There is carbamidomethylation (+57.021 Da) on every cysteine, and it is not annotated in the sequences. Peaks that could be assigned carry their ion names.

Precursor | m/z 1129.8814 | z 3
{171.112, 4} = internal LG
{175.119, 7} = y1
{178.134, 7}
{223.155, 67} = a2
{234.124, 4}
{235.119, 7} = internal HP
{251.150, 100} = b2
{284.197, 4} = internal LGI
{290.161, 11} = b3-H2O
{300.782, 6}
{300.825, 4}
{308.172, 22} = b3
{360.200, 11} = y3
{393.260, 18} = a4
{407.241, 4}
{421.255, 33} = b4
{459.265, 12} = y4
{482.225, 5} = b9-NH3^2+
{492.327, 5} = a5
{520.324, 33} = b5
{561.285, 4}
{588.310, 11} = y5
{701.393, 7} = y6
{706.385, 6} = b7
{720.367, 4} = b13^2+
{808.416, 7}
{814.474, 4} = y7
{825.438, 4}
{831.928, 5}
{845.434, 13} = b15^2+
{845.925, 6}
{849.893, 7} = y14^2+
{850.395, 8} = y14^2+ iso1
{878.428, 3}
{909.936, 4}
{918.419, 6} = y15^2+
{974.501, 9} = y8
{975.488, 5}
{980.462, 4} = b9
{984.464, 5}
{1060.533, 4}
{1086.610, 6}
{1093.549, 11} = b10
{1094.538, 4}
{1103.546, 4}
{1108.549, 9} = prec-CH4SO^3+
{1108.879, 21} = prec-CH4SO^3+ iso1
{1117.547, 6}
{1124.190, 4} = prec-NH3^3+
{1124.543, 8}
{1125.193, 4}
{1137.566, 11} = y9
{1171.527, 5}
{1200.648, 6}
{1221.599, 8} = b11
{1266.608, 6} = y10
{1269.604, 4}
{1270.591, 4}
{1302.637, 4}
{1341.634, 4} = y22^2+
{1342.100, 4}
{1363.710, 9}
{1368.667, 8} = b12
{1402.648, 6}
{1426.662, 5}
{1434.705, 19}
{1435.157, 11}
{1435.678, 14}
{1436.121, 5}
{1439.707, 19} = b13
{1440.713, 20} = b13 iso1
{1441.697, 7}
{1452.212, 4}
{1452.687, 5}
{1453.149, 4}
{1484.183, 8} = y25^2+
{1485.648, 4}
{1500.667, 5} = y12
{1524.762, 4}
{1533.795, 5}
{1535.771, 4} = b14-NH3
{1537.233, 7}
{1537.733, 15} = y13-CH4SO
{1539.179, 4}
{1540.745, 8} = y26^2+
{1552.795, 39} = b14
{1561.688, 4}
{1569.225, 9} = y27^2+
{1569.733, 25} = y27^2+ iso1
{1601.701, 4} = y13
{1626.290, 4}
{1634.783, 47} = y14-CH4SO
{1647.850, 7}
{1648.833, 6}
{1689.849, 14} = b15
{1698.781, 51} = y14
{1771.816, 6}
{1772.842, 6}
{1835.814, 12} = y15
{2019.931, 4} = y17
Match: HLGIVGECNIQFALHPTSM[Oxidation]EYCIIEVNAR - near certain
Elemental formula: C147H231N41O45S3
Theoretical neutral mass: 3386.6210 Da
Intensity explained: 74%
Cleavages seen: 23 of 28
Protein match: Carbamoyl-phosphate synthase [ammonia], mitochondrial (Cps1, P07756)
Taxon: Rattus norvegicus
Measured neutral mass: 3386.622 Da

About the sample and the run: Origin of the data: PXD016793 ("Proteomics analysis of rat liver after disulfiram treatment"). Organism: Rattus norvegicus. Experimental condition: strain: Sprague-Dawley; material: liver; treatment: disulfiram; dose: 100 mg/kg body weight; medium: standard diet; time: 12 weeks. Protease for the digest: trypsin. Spectra were recorded on Q Exactive using HCD fragmentation.